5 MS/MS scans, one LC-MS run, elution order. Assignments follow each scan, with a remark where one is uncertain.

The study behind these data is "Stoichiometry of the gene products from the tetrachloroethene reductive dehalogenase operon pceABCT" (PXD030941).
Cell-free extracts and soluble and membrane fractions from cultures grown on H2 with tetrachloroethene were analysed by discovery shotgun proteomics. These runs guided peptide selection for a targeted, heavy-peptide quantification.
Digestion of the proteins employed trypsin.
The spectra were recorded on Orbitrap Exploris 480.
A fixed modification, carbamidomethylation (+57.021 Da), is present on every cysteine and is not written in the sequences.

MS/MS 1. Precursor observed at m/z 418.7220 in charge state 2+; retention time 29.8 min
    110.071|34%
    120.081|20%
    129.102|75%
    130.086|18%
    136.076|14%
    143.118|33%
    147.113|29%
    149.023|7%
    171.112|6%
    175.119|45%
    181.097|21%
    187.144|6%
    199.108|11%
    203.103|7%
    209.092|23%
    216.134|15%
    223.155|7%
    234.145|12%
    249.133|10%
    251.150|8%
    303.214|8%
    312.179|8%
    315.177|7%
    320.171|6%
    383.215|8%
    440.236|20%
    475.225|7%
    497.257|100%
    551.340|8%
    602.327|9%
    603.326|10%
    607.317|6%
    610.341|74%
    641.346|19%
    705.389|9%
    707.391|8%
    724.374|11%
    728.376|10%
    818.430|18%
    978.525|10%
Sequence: EPLGGAHR
Probability: 99%
Order not shown by the fragments: none
Labelled peaks: y1 175.119; y2 312.179; y3 383.215; y4 440.236; y5 497.257; y5^2 249.133; y6 610.341; y7 707.391; b2-H2O 209.092; a2 199.108; int LG-CO 143.118; int LG 171.112; immonium H 110.071

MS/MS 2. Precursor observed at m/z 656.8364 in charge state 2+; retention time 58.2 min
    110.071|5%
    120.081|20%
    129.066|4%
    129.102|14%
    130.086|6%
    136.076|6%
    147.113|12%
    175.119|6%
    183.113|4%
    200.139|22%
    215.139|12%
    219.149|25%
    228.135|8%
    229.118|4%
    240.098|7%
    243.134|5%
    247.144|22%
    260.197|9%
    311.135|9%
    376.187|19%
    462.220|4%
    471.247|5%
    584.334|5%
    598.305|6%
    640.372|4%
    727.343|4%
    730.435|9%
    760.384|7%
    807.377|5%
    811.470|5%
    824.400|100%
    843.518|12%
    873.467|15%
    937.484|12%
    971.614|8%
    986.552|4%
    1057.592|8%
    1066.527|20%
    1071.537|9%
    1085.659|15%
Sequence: no peptide assigned

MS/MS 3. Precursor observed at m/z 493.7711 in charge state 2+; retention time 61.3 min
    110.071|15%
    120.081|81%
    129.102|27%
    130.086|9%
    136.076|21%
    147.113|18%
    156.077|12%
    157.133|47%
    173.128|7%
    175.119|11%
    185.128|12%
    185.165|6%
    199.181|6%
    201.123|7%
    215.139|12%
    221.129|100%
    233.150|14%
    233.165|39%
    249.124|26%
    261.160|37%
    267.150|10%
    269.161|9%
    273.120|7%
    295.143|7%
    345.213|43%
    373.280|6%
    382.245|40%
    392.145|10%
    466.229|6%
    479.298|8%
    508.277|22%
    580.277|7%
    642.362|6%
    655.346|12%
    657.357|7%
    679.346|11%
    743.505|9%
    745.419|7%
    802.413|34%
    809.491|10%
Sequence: AIFFYPTK
Probability: 90%
Order not shown by the fragments: A1-I2, P6-T7
Labelled peaks: y1 147.113; y3 345.213; y4 508.277; y5 655.346; y6 802.413; b2 185.128; y1-H2O 129.102; y1-NH3 130.086; a2 157.133; immonium F 120.081; immonium Y 136.076

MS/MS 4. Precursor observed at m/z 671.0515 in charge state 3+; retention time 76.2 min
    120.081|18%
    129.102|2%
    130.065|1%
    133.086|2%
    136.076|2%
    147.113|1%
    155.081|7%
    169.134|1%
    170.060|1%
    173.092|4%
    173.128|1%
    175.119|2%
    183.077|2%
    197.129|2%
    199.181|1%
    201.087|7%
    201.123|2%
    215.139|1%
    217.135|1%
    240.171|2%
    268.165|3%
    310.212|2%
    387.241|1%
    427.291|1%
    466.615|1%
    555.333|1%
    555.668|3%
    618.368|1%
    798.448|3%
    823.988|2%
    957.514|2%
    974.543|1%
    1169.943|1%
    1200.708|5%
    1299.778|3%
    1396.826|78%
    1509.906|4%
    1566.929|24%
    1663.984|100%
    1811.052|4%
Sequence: EAFPGLPVIIGGIESSLRR
Probability: 95%
Order not shown by the fragments: E1-A2, G11-E14, S15-R18
Labelled peaks: y1 175.119; y5 618.368; y9 974.543; y11 1200.708; y12 1299.778; y13 1396.826; y14 1509.906; y15 1566.929; y16 1663.984; y16^3 555.333; y17 1811.052; b2 201.087; y9-NH3 957.514; y16-NH3^2 823.988; b2-H2O 183.077; a2 173.092; int PG 155.081; int PV-CO 169.134; int SL-CO 173.128; int PV 197.129; int SL 201.123; int PGL 268.165; int LPV 310.212; immonium F 120.081; y16^3 iso1 555.668

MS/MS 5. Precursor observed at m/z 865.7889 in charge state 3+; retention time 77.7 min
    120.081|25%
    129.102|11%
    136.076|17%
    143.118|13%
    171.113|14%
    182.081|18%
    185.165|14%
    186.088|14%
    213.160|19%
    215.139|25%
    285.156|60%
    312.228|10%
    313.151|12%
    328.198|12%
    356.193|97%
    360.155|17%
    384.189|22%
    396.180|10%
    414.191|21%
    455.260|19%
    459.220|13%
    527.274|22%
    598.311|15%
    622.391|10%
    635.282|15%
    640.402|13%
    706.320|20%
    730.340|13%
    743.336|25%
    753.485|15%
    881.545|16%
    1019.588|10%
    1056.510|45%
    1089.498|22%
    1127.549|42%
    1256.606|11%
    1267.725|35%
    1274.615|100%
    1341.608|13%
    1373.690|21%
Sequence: no confident match